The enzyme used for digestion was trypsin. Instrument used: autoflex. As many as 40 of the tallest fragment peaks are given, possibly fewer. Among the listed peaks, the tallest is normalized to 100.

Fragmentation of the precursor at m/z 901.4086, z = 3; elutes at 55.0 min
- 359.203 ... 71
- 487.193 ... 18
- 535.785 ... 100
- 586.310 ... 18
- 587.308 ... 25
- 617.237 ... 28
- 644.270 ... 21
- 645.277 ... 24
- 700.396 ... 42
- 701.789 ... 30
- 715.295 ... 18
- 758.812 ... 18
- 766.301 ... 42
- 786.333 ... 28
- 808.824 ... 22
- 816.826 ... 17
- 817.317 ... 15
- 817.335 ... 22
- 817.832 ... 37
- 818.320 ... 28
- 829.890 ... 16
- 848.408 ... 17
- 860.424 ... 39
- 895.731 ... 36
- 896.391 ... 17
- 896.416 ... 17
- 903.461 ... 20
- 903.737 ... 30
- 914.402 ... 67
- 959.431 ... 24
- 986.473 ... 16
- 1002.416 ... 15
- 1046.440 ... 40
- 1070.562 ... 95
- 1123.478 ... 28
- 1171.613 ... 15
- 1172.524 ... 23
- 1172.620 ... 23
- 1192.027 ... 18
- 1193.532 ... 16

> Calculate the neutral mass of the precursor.
2701.204 Da, calculated as (m/z − 1.00728) × 3.

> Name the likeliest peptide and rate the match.
* AHDYEVAQMGNADETPIC(+57.02)LEVPSR (99%)

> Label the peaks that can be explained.
- y3, 359.203
- b4, 487.193
- y9²⁺, 535.785
- y10²⁺, 586.310
- y5, 587.308
- b12²⁺, 644.270
- y6, 700.396
- b13²⁺, 701.789
- b6, 715.295
- b14²⁺, 766.301
- b7, 786.333
- b15²⁺, 816.826
- b15²⁺ M+1, 817.335
- b15²⁺ M+2, 817.832
- y7, 860.424
- p-NH3³⁺, 895.731
- b8-H2O, 896.391
- b8, 914.402
- y9, 1070.562
- y10, 1171.613
- b21²⁺, 1172.524